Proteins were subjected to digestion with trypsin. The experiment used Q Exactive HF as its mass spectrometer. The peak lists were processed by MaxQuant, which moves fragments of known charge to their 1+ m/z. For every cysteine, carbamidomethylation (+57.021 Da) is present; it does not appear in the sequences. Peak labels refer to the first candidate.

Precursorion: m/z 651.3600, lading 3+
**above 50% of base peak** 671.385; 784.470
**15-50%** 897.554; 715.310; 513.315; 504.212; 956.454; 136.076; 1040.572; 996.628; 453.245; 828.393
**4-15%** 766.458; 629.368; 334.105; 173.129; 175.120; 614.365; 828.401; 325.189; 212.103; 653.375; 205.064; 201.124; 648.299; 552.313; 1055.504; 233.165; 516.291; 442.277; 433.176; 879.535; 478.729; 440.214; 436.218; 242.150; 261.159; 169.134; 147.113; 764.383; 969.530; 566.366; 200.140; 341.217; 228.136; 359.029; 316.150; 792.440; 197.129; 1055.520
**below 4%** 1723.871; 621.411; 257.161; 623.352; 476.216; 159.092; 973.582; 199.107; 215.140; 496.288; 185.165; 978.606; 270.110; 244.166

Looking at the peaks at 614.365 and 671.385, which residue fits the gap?
Observed difference: 57.020. Matching residue: glycine (G). Residue mass: 57.021.

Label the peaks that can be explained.
671.385 [y7]; 784.470 [y8]; 897.554 [y9]; 715.310 [b7]; 513.315 [y5]; 504.212 [b5]; 956.454 [b9]; 996.628 [y10]; 453.245 [int PNLQ]; 828.393 [b8]; 766.458 [y8-H2O]; 334.105 [b3]; 175.120 [y1]; 614.365 [y6]; 325.189 [int PNL]; 212.103 [int PN]; 653.375 [y7-H2O]; 205.064 [b2]; 552.313 [int PNLQV]; 433.176 [b4]; 879.535 [y9-H2O]; 440.214 [b5-CH4SO]; 242.150 [int LQ]; 169.134 [int PV-CO]; 200.140 [int NL-CO]; 341.217 [int LQV]; 228.136 [int NL]; 197.129 [int PV]; 1055.520 [b10]; 257.161 [y5²⁺]; 476.216 [a5]; 199.107 [int TP]; 496.288 [y5-NH3]; 978.606 [y10-H2O]; 270.110 [b3-CH4SO]

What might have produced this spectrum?
M(ox)GEVAPNLQVILGTPVAAR
Confidence: very high
Other contenders: none close

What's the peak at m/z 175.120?
The ion observed at m/z 175.120 is y1. It represents the last residue (R), charge 1+.

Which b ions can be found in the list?
b2, b3, b4, b5, b7, b8, b9 and b10.

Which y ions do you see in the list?
y1, y5, y6, y7, y8, y9 and y10.